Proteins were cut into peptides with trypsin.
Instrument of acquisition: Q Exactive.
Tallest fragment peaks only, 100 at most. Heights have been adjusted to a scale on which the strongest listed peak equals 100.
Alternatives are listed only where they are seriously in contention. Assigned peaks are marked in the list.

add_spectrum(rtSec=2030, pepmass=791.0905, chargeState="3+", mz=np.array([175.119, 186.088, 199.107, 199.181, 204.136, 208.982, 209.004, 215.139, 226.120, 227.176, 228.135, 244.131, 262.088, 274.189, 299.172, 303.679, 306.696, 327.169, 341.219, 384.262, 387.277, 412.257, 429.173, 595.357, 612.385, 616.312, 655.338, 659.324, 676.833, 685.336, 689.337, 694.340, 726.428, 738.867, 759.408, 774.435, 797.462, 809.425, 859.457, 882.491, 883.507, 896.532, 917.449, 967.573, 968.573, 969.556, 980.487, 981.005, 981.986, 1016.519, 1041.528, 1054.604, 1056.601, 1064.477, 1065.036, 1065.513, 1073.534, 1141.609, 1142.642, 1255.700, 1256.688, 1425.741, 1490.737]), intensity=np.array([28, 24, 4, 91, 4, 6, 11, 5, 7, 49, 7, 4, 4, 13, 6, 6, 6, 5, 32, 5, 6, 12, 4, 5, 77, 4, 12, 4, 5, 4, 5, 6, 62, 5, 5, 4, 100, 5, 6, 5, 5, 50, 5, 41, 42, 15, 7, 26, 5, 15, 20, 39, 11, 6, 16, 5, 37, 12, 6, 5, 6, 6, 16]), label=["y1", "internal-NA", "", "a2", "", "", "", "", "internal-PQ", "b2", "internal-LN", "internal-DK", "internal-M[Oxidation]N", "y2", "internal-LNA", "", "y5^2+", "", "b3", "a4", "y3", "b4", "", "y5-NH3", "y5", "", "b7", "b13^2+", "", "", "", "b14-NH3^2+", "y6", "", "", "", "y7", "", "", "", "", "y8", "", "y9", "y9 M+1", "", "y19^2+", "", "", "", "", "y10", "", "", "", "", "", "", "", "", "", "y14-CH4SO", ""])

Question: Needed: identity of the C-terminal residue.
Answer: It is arginine (R).

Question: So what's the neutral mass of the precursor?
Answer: With 1.00728 as the proton mass, (m/z − 1.00728) × 3 = 2370.250 Da.

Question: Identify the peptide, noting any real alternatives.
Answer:
* LLNAGADKVSM[Oxidation]NSSAVANPQLVR (very strong)

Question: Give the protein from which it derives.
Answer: Imidazole glycerol phosphate synthase subunit HisF (hisF, B4XNK4, Burkholderia cepacia), residues 93 to 115 (not unique: other genes encoding it, 1).

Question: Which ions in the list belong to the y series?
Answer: y1, y2, y3, y5, y6, y7, y8, y9, y10 and y19.

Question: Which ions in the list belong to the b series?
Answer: b2, b3, b4, b7 and b13.